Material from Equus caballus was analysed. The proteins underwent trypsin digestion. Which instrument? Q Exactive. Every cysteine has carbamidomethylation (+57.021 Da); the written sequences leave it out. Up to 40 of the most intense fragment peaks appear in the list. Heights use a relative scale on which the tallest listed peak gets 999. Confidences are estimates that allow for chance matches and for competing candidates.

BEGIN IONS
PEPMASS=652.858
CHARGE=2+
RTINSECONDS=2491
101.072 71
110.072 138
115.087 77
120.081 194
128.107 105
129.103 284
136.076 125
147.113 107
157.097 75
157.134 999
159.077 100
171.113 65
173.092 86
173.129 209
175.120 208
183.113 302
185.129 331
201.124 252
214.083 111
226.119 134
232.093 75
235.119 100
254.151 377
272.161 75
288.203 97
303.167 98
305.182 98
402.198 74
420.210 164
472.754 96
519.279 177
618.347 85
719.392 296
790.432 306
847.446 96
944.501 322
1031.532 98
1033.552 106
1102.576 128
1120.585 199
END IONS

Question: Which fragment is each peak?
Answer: 147.113 y1 +K, 305.182 y3 +SA, 420.210 y4 +D, 519.279 y5 +V, 618.347 y6 +V, 719.392 y7 +T, 790.432 y8 +A, 1033.552 y11 +SGV, 1120.585 y12 +S, 185.129 b2 +AI, 272.161 b3 +S, 129.103 y1-H2O, 201.124 y2-NH3, 402.198 y4-H2O, 1102.576 y12-H2O, 254.151 b3-H2O, 157.134 a2, 157.097 int. GV, 159.077 int. SA, 171.113 int. VA, 173.092 int. AT, 214.083 int. SSG-H2O, 232.093 int. SSG

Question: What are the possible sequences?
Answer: AISSGVATVVDSAK
Probability correct: 99%
Alternatives: -